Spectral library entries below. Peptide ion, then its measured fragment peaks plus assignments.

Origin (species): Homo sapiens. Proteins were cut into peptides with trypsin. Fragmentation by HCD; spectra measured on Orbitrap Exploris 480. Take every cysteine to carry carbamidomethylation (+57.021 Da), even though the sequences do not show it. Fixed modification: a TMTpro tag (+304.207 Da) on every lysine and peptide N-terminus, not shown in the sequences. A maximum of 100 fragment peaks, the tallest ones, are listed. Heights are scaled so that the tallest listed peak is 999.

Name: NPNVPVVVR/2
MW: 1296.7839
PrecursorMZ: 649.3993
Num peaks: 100
110.071 582
112.087 52 Imm-R-NH3
115.087 41
116.071 44
120.081 123
136.076 66
142.098 34
155.162 41
157.169 29
158.092 96 y(1)-NH3
169.133 61
171.149 28
173.150 44
175.119 545 y(1)
197.128 144
199.144 42
200.139 30
212.103 140
230.170 368
248.193 41
252.109 40
257.161 62 y(2)-NH3
267.109 36
272.172 77
274.187 47 y(2)
283.176 31
293.169 25
296.197 153 int VPV
305.214 244 cleaved tag
311.171 135 int PNV
315.680 53
322.241 34
323.225 91
348.256 36
356.229 60 y(3)-NH3
365.214 51
373.256 35 y(3)
376.251 37
388.288 59
391.263 88 a(1)
392.246 103
395.266 46 int VPVV
404.283 35
406.262 60
417.725 33
418.298 30
419.257 333 b(1)
424.715 36
425.215 54
431.722 116
433.273 110
434.256 41
438.713 27
451.320 213
488.744 105
509.344 26
517.273 38
548.344 35
552.350 105 y(5)-NH3
557.278 29
569.377 188 y(5)
573.297 30
574.302 37
575.303 56
584.336 28
596.335 46
606.362 37 int PNVPVV
617.350 26
630.352 199 b(3)
640.852 54
646.315 44
668.444 51 y(6)
701.426 64 a(4)
705.438 25
725.379 156
728.424 37
729.421 218 b(4)
741.374 34
765.463 40 y(7)-NH3
782.488 31 y(7)
783.375 32
862.516 45 y(8)-NH3
879.540 373 y(8)
925.542 43 b(6)
951.462 40
976.557 36
993.582 62
1050.607 29
1068.629 111
1076.573 26
1078.578 53
1123.647 52
1124.646 85
1125.650 158
1140.666 495
1141.670 645
1142.674 972
1143.674 999
1168.664 30
1171.667 56
Certainty: 99%

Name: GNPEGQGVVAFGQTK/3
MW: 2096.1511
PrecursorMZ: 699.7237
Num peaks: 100
110.071 228
120.081 344 Imm-F
136.076 108
155.162 28
157.097 34 int GV
157.169 32
158.092 50 int GQ-CO
169.061 36
171.113 40 int VA
173.149 39
175.119 140
175.156 30
183.149 30
186.087 217 int GQ
191.118 89 int AF-CO
199.107 54 int PE-CO
213.087 36
219.113 47 int AF
226.082 62
227.102 70 int PE
230.170 392
243.109 139 int GQG
248.194 34
256.166 39 int GVV
273.171 42
284.124 35 int PEG
287.169 131
297.155 37
305.214 244 cleaved tag
323.224 47
331.711 59 y(3)-H2O²⁺
337.693 114
343.177 96
351.691 277
351.708 32
362.236 70 b(1)
371.195 51
371.686 28
376.251 62
379.710 41
380.201 112
388.288 91
388.714 78
390.303 43
394.172 38
412.182 32 int PEGQ
418.298 93
426.712 43
435.225 52
444.230 92
448.283 54 a(2)
451.320 533 y(1)
452.177 37
463.736 123
464.230 74
469.204 61 int PEGQG
472.239 30
472.741 945
475.275 33
476.278 999 b(2)
499.272 61
508.281 42
522.275 57
534.357 29 y(2)-H2O
540.278 30
552.367 418 y(2)
586.387 31
620.352 64
635.405 116
636.408 136
646.411 28
647.413 38
663.398 44 y(3)-NH3
674.378 68 a(4)
680.426 92 y(3)
702.373 457 b(4)
719.443 33 y(4)-H2O
720.421 55 y(4)-NH3
737.447 380 y(4)
759.395 225 b(5)
761.442 45
762.439 89
763.442 100
859.458 38 y(14)-H2O²⁺
884.515 176 y(5)
887.453 193 b(6)
926.463 35 b(7)-H2O
927.452 37 b(7)-NH3
930.543 28
944.475 456 b(7)
951.453 37
955.552 113 y(6)
1015.549 53 a(8)
1043.543 164 b(8)
1054.623 60 y(7)
1142.610 40 b(9)
1240.714 47
1241.722 70
1242.724 89
1788.855 31
Certainty: 99%

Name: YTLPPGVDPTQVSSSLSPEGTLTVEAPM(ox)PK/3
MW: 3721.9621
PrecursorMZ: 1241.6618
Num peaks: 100
112.051 20
136.062 19
138.055 52
152.057 31
153.102 26
167.082 21 int SP-H2O
168.066 23
171.113 24 int PT-CO
181.097 54 int PT-H2O
185.092 33 int SP
199.108 45 int PT
201.124 34 int SL
204.087 23
213.087 20 int DP
216.134 33
227.102 71 int PE
230.170 76
245.095 80 int PM(ox)
252.134 21 int PPG
284.124 70 int PEG
288.155 19 int SSL
296.124 47 int DPT-H2O
305.214 74 cleaved tag
309.156 85 int PTQ-H2O
313.151 20
314.134 40 int DPT
323.208 25
327.166 136 int PTQ
351.203 32 int PPGV
355.197 20
357.177 24
367.161 98
369.176 36 int PGVD
385.172 66 int PEGT
388.288 37
396.734 39 y(4)²⁺
424.183 32
426.234 61 int PTQV
440.282 40 a(1)
442.193 62 int DPTQ
451.320 77 y(1)
454.193 25
466.229 304 int PPGVD
468.277 145 b(1)
470.261 23
480.245 36
498.257 37 int PEGTL
513.266 36 int PTQVS
525.299 33
541.261 48
541.330 26 a(2)
547.369 36
548.373 872 y(2)
551.315 58 b(2)-H2O
563.283 26 int PPGVDP
567.277 20 int PGVDPT
569.325 347 b(2)
581.293 68
599.303 24 int PEGTLT
628.293 25
631.410 58 y(3)-CH4SO
638.382 63
654.415 123 a(3)
664.328 22
664.399 149 b(3)-H2O
668.326 20
680.362 37
681.358 37
681.398 37
682.409 999 b(3)
695.409 29 y(3)
728.462 439 y(4)-CH4SO
774.379 21
779.463 71 b(4)
786.933 51
792.390 91
792.461 455 y(4)
799.499 155 y(5)-CH4SO
827.413 20
863.501 119 y(5)
891.456 67
910.532 36
928.541 72 y(6)-CH4SO
933.539 54 b(6)
974.530 25 y(6)-H2O
978.487 31
992.540 86 y(6)
1004.613 26 a(7)
1027.609 35 y(7)-CH4SO
1032.605 185 b(7)
1091.609 27 y(7)
1128.656 45 y(8)-CH4SO
1134.542 24
1147.632 322 b(8)
1192.655 35 y(8)
1345.731 19 b(10)
1353.669 21
1473.785 26 b(11)
1625.907 20 y(13)-CH4SO
1690.911 21
Certainty: 99%

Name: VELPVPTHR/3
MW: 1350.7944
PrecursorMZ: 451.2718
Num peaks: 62
110.071 463 Imm-H
120.081 30
136.039 24
153.066 51
155.092 11
155.162 14
169.133 48
173.149 73
175.119 70 y(1)
180.077 16
181.061 69
186.153 11
197.128 11
198.087 18
221.055 27
222.157 26
223.155 23
230.170 999
237.134 11
238.082 18
239.114 12
248.193 36
251.150 14
255.643 14 y(4)²⁺
279.178 14
295.151 19 y(2)-NH3
305.214 304 cleaved tag
312.177 17 y(2)
323.224 83
350.219 12
376.287 29 a(1)
378.241 11
378.741 13
388.287 92
390.302 18
392.237 89
404.282 69 b(1)
406.298 112
413.226 21 y(3)
418.298 14
434.256 95
434.293 226
448.780 14
449.285 23
457.794 21
492.267 11 y(4)-H2O
493.252 20 y(4)-NH3
505.329 12 a(2)
510.278 166 y(4)
513.310 15
519.346 14
533.325 206 b(2)
547.341 112
564.404 21
579.379 11
609.346 15 y(5)
618.414 39 a(3)
645.405 13
646.409 344 b(3)
706.400 31 y(6)
783.468 13
784.470 22
Certainty: 99%